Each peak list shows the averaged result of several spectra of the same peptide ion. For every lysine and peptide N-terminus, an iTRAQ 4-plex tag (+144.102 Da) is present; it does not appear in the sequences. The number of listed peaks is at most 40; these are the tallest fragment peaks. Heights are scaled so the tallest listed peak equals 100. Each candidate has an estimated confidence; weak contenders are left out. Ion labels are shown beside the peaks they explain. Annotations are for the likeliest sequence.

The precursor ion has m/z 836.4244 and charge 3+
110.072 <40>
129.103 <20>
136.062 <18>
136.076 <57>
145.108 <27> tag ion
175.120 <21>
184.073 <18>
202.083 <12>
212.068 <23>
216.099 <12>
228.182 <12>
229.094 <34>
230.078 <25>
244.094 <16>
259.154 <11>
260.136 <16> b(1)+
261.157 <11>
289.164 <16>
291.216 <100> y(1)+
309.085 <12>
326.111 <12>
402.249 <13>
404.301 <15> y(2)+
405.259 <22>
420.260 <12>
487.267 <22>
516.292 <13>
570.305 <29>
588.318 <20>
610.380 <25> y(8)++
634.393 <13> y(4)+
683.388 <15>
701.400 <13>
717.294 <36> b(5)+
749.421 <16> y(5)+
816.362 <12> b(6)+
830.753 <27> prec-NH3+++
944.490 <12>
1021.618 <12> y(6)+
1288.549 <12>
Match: DNNNDVNNEDVVKDETIK 99%
Monoisotopic mass: 2506.2513 Da
Matched intensity: 35%
Backbone bonds with an ion: 9 of 17

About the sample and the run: Sample source (organism): Plasmodium falciparum. Fragmented using HCD.